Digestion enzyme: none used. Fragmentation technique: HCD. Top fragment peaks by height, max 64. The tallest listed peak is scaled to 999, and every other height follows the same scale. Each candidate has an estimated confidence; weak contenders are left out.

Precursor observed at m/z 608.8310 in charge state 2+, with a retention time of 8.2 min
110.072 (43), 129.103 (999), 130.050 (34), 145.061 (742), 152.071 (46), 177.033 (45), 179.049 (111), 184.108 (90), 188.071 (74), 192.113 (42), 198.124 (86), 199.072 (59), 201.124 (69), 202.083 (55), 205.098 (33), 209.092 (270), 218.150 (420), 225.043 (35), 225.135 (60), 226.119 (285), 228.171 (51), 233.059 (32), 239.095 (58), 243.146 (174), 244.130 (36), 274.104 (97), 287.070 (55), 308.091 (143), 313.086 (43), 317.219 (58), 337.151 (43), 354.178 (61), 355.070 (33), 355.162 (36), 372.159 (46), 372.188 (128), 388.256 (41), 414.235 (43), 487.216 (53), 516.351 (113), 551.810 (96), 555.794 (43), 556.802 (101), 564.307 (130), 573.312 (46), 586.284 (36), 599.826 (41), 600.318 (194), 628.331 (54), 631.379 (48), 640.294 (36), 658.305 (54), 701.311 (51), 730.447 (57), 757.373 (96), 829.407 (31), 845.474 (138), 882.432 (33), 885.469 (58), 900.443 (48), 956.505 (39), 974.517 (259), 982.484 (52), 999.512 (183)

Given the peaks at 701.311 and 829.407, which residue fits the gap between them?
Here the gap is 128.096, a match for lysine (K) with its residue mass of 128.095.

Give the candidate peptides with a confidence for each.
NKEDVDKAVKA
Assignment confidence: high
Other possibilities: none

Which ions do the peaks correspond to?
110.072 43 ?
129.103 999 ?
130.050 34 ?
145.061 742 ?
152.071 46 ?
177.033 45 ?
179.049 111 ?
184.108 90 ?
188.071 74 ?
192.113 42 ?
198.124 86 ?
199.072 59 ?
201.124 69 y2-NH3
202.083 55 ?
205.098 33 ?
209.092 270 ?
218.150 420 y2
225.043 35 ?
225.135 60 b2-H2O
226.119 285 b2-NH3
228.171 51 int. VK
233.059 32 ?
239.095 58 ?
243.146 174 b2
244.130 36 int. DK
274.104 97 ?
287.070 55 ?
308.091 143 ?
313.086 43 ?
317.219 58 y3
337.151 43 ?
354.178 61 b3-H2O
355.070 33 ?
355.162 36 b3-NH3
372.159 46 ?
372.188 128 b3
388.256 41 y4
414.235 43 y8-H2O++
487.216 53 b4
516.351 113 y5
551.810 96 y10++
555.794 43 b10-NH3++
556.802 101 ?
564.307 130 b10++
573.312 46 ?
586.284 36 b5
599.826 41 precursor-H2O++
600.318 194 precursor-NH3++
628.331 54 ?
631.379 48 y6
640.294 36 ?
658.305 54 ?
701.311 51 b6
730.447 57 y7
757.373 96 ?
829.407 31 b7
845.474 138 y8
882.432 33 b8-H2O
885.469 58 ?
900.443 48 b8
956.505 39 y9-H2O
974.517 259 y9
982.484 52 b9-NH3
999.512 183 b9

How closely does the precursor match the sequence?
The deviation from the calculated m/z of 608.8302 is +1.3 ppm.

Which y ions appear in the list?
y2, y3, y4, y5, y6, y7, y8, y9 and y10.